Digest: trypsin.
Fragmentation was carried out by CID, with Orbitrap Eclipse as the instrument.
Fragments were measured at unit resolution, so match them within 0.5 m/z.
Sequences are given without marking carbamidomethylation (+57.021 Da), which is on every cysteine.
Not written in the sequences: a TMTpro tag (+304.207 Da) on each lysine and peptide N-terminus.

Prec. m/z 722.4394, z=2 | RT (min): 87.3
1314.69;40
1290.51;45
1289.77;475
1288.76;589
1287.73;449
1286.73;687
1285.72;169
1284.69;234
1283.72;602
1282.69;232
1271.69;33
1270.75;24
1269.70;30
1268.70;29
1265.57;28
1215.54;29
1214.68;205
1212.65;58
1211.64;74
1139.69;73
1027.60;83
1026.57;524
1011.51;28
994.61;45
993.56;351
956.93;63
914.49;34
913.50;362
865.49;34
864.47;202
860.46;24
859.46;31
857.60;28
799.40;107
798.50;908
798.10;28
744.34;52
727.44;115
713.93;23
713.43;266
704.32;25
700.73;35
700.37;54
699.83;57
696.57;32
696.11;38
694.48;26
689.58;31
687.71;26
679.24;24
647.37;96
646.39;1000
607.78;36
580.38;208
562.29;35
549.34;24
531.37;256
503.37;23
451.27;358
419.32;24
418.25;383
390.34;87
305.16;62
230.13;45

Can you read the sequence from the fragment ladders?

The neutral mass is 1442.864 Da for the 2+ precursor at m/z 722.4394.

Starting from water plus a proton (19.018), the y series reads from the C-terminus:
y1 451.27: +432.25 = K(+304.21)
y2 580.38: +129.11 = E
y3 727.44: +147.06 = F
y4 798.50: +71.06 = A
y5 913.50: +115.00 = D
y6 1026.57: +113.07 = L/I
Remaining mass between the last y ion and MH+: 417.30 = L/I with the terminal +304.21

b series, N-terminal end first, starting from the mass of a proton (1.007):
b1 418.25: +417.24 = L/I with the terminal +304.21
b2 531.37: +113.12 = L/I
b3 646.39: +115.02 = D
b5 864.47: +218.08 = maybe A + F, or A + M(+15.99), or M + S; order not shown
b6 993.56: +129.09 = E
Spacing between the final b ion and MH+ minus water: 432.30 = K(+304.21)

The matched sequence, LLDAFEK, has a theoretical mass of 1442.863 Da. The ladders do not distinguish L from I.

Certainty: 0.99
Assignments: y1 at 451.27, y2 at 580.38, y3 at 727.44, y4 at 798.50, y5 at 913.50, y6 at 1026.57, b1 at 418.25, b2 at 531.37, b3 at 646.39, b5 at 864.47, b6 at 993.56, y2-H2O at 562.29, a1 at 390.34, a2 at 503.37, p-H2O^2 at 713.43, b1 13C at 419.32, b3 13C at 647.37, y4 13C at 799.40, b5 13C at 865.49, y5 13C at 914.49, b6 13C at 994.61, y6 13C at 1027.60